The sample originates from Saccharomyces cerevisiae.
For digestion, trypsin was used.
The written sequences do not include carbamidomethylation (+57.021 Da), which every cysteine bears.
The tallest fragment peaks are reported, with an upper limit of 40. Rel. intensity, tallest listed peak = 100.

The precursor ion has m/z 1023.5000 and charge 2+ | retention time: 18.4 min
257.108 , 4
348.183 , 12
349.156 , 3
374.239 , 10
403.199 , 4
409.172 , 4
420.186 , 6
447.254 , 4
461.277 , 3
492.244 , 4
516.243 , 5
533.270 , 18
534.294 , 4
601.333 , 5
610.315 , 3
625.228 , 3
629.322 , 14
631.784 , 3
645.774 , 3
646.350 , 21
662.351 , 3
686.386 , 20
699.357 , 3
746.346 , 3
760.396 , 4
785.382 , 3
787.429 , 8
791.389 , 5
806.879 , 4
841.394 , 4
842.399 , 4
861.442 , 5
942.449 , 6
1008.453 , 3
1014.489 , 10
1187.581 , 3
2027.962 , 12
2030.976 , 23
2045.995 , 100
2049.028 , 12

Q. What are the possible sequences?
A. ANAYLINTGWTGSSYVSGGK
ID confidence: secure, 99%

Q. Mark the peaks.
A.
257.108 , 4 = ?
348.183 , 12 = y4
349.156 , 3 = ?
374.239 , 10 = ?
403.199 , 4 = ?
409.172 , 4 = ?
420.186 , 6 = b4
447.254 , 4 = y5
461.277 , 3 = ?
492.244 , 4 = ?
516.243 , 5 = b5-NH3
533.270 , 18 = b5
534.294 , 4 = ?
601.333 , 5 = ?
610.315 , 3 = y6
625.228 , 3 = ?
629.322 , 14 = b6-NH3
631.784 , 3 = ?
645.774 , 3 = ?
646.350 , 21 = b6
662.351 , 3 = ?
686.386 , 20 = ?
699.357 , 3 = ?
746.346 , 3 = ?
760.396 , 4 = b7
785.382 , 3 = ?
787.429 , 8 = ?
791.389 , 5 = ?
806.879 , 4 = ?
841.394 , 4 = y9
842.399 , 4 = ?
861.442 , 5 = b8
942.449 , 6 = y10
1008.453 , 3 = ?
1014.489 , 10 = parent-H2O++
1187.581 , 3 = b11-H2O
2027.962 , 12 = ?
2030.976 , 23 = ?
2045.995 , 100 = ?
2049.028 , 12 = ?

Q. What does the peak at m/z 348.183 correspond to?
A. The peak at m/z 348.183 is assigned to y4, which represents the last 4 residues (SGGK), charge 1+.